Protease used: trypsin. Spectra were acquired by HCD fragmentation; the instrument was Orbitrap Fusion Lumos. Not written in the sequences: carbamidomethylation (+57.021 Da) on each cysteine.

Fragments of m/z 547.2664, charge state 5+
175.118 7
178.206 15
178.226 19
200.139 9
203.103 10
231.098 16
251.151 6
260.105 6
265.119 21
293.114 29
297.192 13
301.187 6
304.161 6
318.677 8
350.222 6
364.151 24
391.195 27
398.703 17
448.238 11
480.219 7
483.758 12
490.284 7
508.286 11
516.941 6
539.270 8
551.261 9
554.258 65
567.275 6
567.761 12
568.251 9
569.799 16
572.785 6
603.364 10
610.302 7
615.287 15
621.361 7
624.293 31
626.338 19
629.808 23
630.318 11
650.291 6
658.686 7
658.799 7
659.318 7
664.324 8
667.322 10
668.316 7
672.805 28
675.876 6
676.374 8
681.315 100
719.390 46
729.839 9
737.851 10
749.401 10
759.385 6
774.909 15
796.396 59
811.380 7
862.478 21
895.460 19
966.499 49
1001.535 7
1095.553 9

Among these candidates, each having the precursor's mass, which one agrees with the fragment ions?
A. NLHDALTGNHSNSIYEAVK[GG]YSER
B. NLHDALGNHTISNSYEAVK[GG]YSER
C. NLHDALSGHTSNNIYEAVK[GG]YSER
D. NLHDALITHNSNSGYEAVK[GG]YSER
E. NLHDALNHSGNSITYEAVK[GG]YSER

Best fit: C

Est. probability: 99%
Fragment annotation:
* 175.12 = y1+
* 304.16 = y2+
* 391.20 = y3+
* 554.26 = y4+
* 796.40 = y5+
* 398.70 = y5++
* 895.46 = y6+
* 448.24 = y6++
* 966.50 = y7+
* 483.76 = y7++
* 1095.55 = y8+
* 629.81 = y9++
* 480.22 = b4+
* 551.26 = b5+
* 567.28 = b11++
* 624.29 = b12++
* 681.32 = b13++
* 737.85 = b14++
* 539.27 = y8-H2O++
* 615.29 = b12-H2O++
* 672.81 = b13-NH3++
* 200.14 = a2+
* 251.15 = internal-LH
* 265.12 = internal-YE-CO
* 293.11 = internal-YE
* 364.15 = internal-YEA